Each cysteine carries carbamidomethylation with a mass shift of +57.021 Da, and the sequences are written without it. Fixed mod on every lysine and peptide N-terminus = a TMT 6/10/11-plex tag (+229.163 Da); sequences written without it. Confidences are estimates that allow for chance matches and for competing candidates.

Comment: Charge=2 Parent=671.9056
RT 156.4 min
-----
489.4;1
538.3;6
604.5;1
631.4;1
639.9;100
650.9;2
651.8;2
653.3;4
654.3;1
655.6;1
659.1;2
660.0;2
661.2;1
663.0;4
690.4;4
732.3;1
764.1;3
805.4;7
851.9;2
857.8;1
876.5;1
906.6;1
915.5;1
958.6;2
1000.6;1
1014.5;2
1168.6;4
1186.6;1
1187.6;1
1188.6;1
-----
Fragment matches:
- b7, 958.6
- b9 +PI, 1168.6
- p-H2O++, 663.0
Call: LMGNSLLPIR, 55%; or IGNM[+15.9949]ALLPIR, 15%

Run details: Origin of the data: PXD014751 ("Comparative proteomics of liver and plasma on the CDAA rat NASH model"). The sample was prepared from Rattus norvegicus. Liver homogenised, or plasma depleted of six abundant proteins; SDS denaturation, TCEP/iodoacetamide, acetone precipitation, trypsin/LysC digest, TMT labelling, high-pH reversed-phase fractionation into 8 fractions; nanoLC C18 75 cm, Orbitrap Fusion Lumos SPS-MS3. The sample: strain: Han Wistar (RjHan:WI); time: 12 weeks on diet; diet: CDAA and CSAA animals mixed in one TMT plex. Cleaved with trypsin. Tandem mass spectra were obtained on Orbitrap Fusion Lumos by means of CID fragmentation. Fragment m/z values are accurate only to about 0.5.